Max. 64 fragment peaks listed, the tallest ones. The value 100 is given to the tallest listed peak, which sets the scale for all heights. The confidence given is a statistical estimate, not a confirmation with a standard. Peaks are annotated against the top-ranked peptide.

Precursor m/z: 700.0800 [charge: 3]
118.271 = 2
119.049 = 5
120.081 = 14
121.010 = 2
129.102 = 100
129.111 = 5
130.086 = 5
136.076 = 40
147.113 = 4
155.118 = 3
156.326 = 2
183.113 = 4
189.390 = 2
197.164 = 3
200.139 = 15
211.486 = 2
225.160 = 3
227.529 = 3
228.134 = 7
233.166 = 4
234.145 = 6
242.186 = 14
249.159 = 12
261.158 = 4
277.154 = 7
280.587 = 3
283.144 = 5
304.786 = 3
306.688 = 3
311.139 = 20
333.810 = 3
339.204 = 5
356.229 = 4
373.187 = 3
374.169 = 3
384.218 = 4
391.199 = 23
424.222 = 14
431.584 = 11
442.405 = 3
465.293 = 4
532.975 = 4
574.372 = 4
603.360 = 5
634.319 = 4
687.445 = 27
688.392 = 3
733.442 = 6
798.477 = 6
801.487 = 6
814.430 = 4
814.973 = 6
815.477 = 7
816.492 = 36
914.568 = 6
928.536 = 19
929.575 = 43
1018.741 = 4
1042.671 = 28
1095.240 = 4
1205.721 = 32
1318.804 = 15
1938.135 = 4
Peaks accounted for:
- y1 +K, 147.11
- y2 +S, 234.15
- y5 +RAL, 574.37
- y6 +L, 687.45
- y7 +E, 816.49
- y8 +I, 929.58
- y8^2+, 465.29
- y9 +L, 1042.67
- y10 +Y, 1205.72
- y10^2+, 603.36
- y11 +L, 1318.80
- y12^2+ +F, 733.44
- y13^2+ +Y, 814.97
- y15^2+ +NL, 928.54
- b2 +LK, 242.19
- b3 +N, 356.23
- y1-H2O, 129.10
- y1-NH3, 130.09
- y7-H2O, 798.48
- b2-NH3, 225.16
- b3-NH3, 339.20
- internal NL-CO, 200.14
- internal NL, 228.13
- internal FL-CO, 233.17
- internal LY-CO, 249.16
- internal FL, 261.16
- internal LY, 277.15
- internal YF-CO, 283.14
- internal YF, 311.14
- internal NLY, 391.20
- internal LYF, 424.22
- Imm-F, 120.08
- Imm-Y, 136.08
- y13^2+ M+1, 815.48
Best candidate: LKNLYFLYLIELRALSK with an M+1 precursor (0.80) or LKN[+0.9840]LYFLYLIELRALSK (0.10)

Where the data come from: This one is from Homo sapiens. Protease: trypsin. Peptide fragmentation: HCD.